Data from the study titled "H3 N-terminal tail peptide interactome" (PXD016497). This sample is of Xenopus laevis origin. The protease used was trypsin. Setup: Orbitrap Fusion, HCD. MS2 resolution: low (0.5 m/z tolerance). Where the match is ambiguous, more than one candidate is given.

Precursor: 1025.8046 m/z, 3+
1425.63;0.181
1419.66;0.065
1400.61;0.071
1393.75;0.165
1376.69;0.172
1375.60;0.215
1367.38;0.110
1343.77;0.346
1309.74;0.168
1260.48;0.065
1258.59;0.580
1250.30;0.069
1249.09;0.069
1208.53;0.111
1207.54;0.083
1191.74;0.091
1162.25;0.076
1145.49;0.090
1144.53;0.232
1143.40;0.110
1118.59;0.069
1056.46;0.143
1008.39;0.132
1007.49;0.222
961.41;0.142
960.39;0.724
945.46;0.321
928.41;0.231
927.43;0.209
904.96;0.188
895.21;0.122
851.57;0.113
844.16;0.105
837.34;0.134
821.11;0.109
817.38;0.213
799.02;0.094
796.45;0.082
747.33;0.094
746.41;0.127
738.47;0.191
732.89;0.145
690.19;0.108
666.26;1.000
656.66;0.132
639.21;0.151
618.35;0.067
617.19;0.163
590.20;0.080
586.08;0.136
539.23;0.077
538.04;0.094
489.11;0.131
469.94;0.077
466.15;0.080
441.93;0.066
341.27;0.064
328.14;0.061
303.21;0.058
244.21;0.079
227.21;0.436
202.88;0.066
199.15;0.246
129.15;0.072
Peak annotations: 199.15 a2 | 227.21 b2 | 303.21 y2 | 489.11 y4 | 617.19 y5 or b11(2+) | 746.41 y6 | 817.38 y7 | 927.43 y8-H2O | 928.41 y8-NH3 | 945.46 y8 | 1056.46 y9-NH3 | 1118.59 b10 | 1143.40 y20(2+) | 1144.53 y10 | 1145.49 y10 iso1 | 1207.54 y21(2+) | 1258.59 y11 | 1375.60 y24(2+)
Candidate peptides:
1. LLVSM[Oxidation]CQGNRDENQNVNAQQAEQDAQR - 0.99
Modified residues: oxidation on M5
Formula: C120H199N43O48S2
Mass error: +0.8 ppm
Share of listed intensity explained: 35%
Backbone bonds with an ion: 12 of 26
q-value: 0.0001
Residues whose order the peaks leave open: S4-C6, G8-R10, D11-V16, A18-Q19, E22-Q23, D24-A25, Q26-R27